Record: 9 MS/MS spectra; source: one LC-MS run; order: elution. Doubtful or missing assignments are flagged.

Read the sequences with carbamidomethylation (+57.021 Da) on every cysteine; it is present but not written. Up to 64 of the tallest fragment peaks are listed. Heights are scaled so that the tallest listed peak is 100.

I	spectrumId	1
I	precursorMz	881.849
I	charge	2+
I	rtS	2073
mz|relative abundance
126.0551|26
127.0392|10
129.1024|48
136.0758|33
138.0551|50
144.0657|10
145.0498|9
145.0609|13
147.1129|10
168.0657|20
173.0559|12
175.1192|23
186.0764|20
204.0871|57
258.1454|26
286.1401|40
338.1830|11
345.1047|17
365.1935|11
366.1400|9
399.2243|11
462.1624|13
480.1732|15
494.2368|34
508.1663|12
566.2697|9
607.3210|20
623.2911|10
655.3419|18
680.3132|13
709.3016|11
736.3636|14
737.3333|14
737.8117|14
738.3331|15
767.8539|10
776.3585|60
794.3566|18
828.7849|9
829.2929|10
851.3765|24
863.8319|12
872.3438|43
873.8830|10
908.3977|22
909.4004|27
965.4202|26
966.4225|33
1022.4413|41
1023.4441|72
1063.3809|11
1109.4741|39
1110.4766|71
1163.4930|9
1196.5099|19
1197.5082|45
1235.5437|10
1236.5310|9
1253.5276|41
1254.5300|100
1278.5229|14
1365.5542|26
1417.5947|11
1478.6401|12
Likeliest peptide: SSSSSTYTGSHDDSSEE (low)
Peak annotations: {"imm. Y": 136.0758, "y10": 1063.3809, "y16-H2O(2+)": 829.2929}
Probable second peptide in the scan: NGDGYGSSGGGGGGGGGGNYR [z=2] - y1 175.1192, y2 338.1830, y5 566.2697, y6 623.2911, y7 680.3132, y8 737.3333, y9 794.3566, y10 851.3765, y11 908.3977, y12 965.4202, y13 1022.4413, y14 1109.4741, y15 1196.5099, y16 1253.5276

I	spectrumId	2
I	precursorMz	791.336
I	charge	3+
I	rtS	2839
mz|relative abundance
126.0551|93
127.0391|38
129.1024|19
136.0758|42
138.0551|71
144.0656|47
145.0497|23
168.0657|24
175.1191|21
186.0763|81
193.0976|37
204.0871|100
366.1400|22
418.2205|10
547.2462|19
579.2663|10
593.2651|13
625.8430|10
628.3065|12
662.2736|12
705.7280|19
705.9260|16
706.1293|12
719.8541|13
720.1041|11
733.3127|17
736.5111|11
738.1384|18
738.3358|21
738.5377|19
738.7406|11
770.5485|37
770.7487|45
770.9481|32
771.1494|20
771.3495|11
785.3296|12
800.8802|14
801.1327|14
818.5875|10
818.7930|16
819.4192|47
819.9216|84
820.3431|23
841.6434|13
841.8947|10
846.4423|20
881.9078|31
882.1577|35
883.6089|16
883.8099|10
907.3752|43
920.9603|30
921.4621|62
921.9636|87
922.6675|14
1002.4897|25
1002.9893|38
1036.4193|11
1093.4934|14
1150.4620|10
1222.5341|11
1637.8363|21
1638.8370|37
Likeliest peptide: NRFPSTSSTDENESGTDGEADR (fairly high)
Peak annotations: {"y9": 907.3752, "y8": 820.3431, "y1": 175.1191, "y5": 547.2462, "b13(2+)": 733.3127, "b10": 1093.4934, "y6": 662.2736, "p-H2O(3+)": 785.3296, "y10": 1036.4193, "b11": 1222.5341, "y11": 1150.4620, "b3": 418.2205}

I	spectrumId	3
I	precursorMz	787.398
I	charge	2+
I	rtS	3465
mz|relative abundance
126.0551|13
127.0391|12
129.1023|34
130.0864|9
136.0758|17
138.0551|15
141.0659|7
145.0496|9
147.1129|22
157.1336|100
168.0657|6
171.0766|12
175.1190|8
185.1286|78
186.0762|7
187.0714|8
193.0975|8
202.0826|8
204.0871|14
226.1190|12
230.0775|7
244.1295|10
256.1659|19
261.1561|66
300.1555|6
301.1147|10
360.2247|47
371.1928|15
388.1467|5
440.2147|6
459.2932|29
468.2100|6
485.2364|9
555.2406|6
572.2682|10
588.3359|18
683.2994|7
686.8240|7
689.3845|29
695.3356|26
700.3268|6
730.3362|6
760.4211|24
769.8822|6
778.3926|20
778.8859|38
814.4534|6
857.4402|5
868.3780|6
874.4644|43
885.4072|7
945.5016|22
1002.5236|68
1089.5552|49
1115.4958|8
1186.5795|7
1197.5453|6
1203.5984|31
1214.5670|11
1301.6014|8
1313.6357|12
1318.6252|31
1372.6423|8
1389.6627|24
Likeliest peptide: ALADNSGANATEVVNK (high)
Peak annotations: {"a2": 157.1336, "b2": 185.1286, "y10": 1002.5236, "y2": 261.1561, "y11": 1089.5552, "y3": 360.2247, "y8": 874.4644, "p-NH3(2+)": 778.8859, "y1-H2O": 129.1023, "y13": 1318.6252, "y12": 1203.5984, "y4": 459.2932, "y6": 689.3845, "y14(2+)": 695.3356, "y14": 1389.6627, "y7": 760.4211, "y1": 147.1129, "y9": 945.5016, "p-H2O(2+)": 778.3926, "b3": 256.1659, "y5": 588.3359, "b4": 371.1928, "b14": 1313.6357, "b13": 1214.5670, "b6": 572.2682, "int ADN": 301.1147, "y2-NH3": 244.1295, "y1-NH3": 130.0864, "b5": 485.2364, "int NS": 202.0826, "int AD": 187.0714, "y14-NH3": 1372.6423, "b12": 1115.4958, "y13-NH3": 1301.6014, "int DN": 230.0775, "b10": 885.4072, "y14-NH3(2+)": 686.8240, "b8-NH3": 683.2994, "y12-NH3": 1186.5795, "b6-NH3": 555.2406, "b13-NH3": 1197.5453, "b8": 700.3268, "int LAD": 300.1555, "b5-NH3": 468.2100, "b10-NH3": 868.3780, "int ADNS": 388.1467, "y8-NH3": 857.4402}

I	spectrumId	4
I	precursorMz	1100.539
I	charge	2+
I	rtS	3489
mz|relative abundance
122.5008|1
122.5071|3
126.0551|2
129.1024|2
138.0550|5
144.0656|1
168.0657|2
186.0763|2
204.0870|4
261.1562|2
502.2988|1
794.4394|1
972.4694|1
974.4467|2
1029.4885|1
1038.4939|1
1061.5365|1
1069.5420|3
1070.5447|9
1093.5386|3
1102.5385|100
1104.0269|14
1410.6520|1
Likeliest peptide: KKHNDAVSEM(ox)GEQLDQLNK (low)
Peak annotations: {"y1-H2O": 129.1024, "y2": 261.1562, "y4": 502.2988}

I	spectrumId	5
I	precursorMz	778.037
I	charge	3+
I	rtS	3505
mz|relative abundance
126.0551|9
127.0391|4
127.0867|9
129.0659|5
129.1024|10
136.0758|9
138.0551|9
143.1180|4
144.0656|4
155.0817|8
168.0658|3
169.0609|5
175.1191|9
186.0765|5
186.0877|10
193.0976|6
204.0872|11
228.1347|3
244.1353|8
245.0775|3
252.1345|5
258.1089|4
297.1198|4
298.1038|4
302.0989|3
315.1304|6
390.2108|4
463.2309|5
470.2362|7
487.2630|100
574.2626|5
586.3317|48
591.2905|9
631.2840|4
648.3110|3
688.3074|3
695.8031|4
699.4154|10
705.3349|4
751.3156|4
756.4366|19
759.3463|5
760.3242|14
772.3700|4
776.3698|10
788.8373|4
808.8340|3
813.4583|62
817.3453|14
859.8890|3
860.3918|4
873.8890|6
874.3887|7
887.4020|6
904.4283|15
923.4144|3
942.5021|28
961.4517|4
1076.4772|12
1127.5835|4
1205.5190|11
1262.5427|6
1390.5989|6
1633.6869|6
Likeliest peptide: GPPPNQGGAQGDEGQEGGIVPSQR (high)
Peak annotations: {"y4": 487.2630, "y8": 813.4583, "y5": 586.3317, "y9": 942.5021, "y7": 756.4366, "b10": 904.4283, "b12": 1076.4772, "b13": 1205.5190, "int QG": 186.0877, "y6": 699.4154, "b9": 776.3698, "y1": 175.1191, "a2": 127.0867, "b6": 591.2905, "b2": 155.0817, "y4(2+)": 244.1353, "y4-NH3": 470.2362, "b15": 1390.5989, "b10-NH3": 887.4020, "int EGQ": 315.1304, "b18": 1633.6869, "b14": 1262.5427, "b9-NH3": 759.3463, "b5": 463.2309, "b6-NH3": 574.2626, "int GA": 129.0659, "b3": 252.1345, "y3": 390.2108, "y11": 1127.5835, "int QE": 258.1089, "int EGQ-H2O": 297.1198, "b7-NH3": 631.2840, "b11": 961.4517, "b8": 705.3349, "int DE": 245.0775, "b8-NH3": 688.3074, "b7": 648.3110, "int GDE": 302.0989, "int GGI": 228.1347}

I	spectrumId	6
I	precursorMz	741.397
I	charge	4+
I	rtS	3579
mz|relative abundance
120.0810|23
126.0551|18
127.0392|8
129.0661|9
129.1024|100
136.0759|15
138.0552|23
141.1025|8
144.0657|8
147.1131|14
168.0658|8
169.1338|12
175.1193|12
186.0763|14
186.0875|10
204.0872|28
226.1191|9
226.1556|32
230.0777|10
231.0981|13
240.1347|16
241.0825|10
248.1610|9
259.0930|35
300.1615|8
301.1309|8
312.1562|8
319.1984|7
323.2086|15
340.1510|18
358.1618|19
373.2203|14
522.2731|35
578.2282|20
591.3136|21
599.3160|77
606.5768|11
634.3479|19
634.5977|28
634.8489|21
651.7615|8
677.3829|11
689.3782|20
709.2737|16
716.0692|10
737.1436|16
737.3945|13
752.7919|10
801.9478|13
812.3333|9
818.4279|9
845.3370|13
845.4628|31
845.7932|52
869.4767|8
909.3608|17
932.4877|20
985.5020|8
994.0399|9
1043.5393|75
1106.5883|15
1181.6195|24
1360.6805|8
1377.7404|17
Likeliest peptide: EEVAPPKPEPASQPKPVPVEEKPEPTR (fairly high)
Peak annotations: {"y5": 599.3160, "y23(3+) M+1": 845.7932, "b2": 259.0930, "y23(3+)": 845.4628, "y10": 1181.6195, "y10(2+)": 591.3136, "y12(2+)": 689.3782, "b3": 358.1618, "b3-H2O": 340.1510, "y12": 1377.7404, "p-NH3(4+)": 737.1436, "y20(2+)": 1106.5883, "int PPK": 323.2086, "y3": 373.2203, "y14(2+)": 801.9478, "a2": 231.0981, "p-NH3(4+) M+1": 737.3945, "y1": 175.1193, "b2-H2O": 241.0825, "b13": 1360.6805, "y5(2+)": 300.1615, "y8": 985.5020}

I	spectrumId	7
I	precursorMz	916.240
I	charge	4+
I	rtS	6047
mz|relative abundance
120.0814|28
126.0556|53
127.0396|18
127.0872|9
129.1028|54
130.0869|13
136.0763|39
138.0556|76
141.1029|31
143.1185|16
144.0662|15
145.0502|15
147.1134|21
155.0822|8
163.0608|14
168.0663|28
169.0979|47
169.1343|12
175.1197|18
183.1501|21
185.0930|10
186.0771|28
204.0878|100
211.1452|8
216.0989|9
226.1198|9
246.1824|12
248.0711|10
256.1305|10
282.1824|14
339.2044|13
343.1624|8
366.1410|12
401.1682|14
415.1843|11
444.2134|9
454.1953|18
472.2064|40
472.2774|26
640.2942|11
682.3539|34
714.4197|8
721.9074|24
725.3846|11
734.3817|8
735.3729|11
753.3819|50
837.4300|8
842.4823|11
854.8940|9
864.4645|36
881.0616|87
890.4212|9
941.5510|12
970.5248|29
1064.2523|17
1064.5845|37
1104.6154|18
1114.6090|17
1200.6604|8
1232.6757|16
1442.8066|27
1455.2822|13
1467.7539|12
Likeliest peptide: APSSEPAIPGPSQSKPITSTASQPIQYVQNKPEVK (fairly high)
Peak annotations: {"y1-H2O": 129.1028, "b8": 753.3819, "b2": 169.0979, "b5": 472.2064, "imm. Y": 136.0763, "y30(3+) M+1": 1064.5845, "b18-H2O(2+)": 864.4645, "a2": 141.1029, "y27(3+)": 970.5248, "y12": 1442.8066, "y4": 472.2774, "y12(2+)": 721.9074, "y1": 147.1134, "b5-H2O": 454.1953, "y9": 1104.6154, "y20(2+)": 1114.6090, "y30(3+)": 1064.2523, "y10": 1232.6757, "int PAI": 282.1824, "int PSSE": 401.1682, "y27(2+)": 1455.2822, "int QPI": 339.2044, "y1-NH3": 130.0869, "y2": 246.1824, "y8": 941.5510, "b8-H2O": 735.3729, "a8": 725.3846, "b7": 640.2942, "y7": 842.4823, "b3": 256.1305, "a5": 444.2134, "y6": 714.4197, "b4": 343.1624}

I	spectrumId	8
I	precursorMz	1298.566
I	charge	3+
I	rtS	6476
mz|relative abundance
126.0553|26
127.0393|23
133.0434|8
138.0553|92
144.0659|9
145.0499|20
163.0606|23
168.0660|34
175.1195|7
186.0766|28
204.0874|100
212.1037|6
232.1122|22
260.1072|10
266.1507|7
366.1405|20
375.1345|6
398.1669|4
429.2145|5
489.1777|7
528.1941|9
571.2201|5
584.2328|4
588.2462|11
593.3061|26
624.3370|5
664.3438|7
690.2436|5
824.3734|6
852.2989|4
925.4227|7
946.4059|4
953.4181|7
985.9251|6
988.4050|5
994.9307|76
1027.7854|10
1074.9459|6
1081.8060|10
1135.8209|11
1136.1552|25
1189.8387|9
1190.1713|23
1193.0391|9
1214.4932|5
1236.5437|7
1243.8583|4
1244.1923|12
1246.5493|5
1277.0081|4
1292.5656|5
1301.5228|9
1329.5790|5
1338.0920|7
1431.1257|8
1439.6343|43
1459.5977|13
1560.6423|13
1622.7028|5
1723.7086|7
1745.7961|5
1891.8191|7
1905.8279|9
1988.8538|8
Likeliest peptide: ADPNGEGPAALHVEQCVCPPAYTGTSCETCAPGYTR (fairly high)
Peak annotations: {"y18(2+)": 994.9307, "y5": 593.3061, "y13": 1459.5977, "y14": 1560.6423, "b18": 1905.8279, "y11": 1301.5228, "y18": 1988.8538, "imm. C(cam)": 133.0434, "y15": 1723.7086, "y34(3+)": 1236.5437, "y8": 925.4227, "y6": 664.3438, "int PPA": 266.1507, "y1": 175.1195, "b18(2+)": 953.4181, "y19(2+)": 1074.9459, "y7": 824.3734, "y18-H2O(2+)": 985.9251, "y10": 1214.4932, "b17": 1745.7961, "p-H2O(3+)": 1292.5656, "int PPAY": 429.2145, "b24(2+)": 1246.5493, "y17(2+)": 946.4059, "b6": 584.2328, "b4": 398.1669}

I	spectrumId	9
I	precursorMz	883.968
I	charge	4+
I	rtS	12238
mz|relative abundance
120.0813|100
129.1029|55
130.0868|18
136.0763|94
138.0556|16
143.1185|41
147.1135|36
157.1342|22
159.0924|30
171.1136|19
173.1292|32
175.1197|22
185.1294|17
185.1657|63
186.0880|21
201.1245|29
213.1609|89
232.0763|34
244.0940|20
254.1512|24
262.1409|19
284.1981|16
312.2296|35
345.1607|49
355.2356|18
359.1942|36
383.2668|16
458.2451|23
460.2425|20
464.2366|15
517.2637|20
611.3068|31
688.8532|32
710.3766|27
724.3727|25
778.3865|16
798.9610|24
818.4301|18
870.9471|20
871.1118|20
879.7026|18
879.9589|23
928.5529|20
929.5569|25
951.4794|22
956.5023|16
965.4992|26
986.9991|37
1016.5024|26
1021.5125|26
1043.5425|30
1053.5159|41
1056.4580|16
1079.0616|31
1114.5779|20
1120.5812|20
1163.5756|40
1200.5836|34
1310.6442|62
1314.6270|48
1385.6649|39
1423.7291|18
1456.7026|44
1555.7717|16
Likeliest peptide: GDAVLVHAGSGGVGQAAIAIALHAGCDVFTTVGTPDK (fairly high)
Peak annotations: {"imm. F": 120.0813, "y1-H2O": 129.1029, "y19(2+)": 986.9991, "y1": 147.1135, "y3": 359.1942, "int VLV": 312.2296, "b16(2+)": 688.8532, "y21(2+)": 1079.0616, "y20(2+)": 1043.5425, "b12": 1021.5125, "y9": 965.4992, "b17(2+)": 724.3727, "p-NH3(4+) M+1": 879.9589, "y18(2+)": 951.4794, "b13": 1120.5812, "y5": 517.2637, "y22(2+)": 1114.5779, "y4": 460.2425, "b3": 244.0940, "y2": 262.1409, "y8": 818.4301, "y1-NH3": 130.0868, "p-NH3(4+)": 879.7026, "int AVLV": 383.2668, "int AVL": 284.1981}

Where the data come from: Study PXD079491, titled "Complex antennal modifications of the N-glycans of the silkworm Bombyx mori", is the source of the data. Material from Bombyx mori was analysed. Protease: trypsin. Setup: Q Exactive HF, HCD.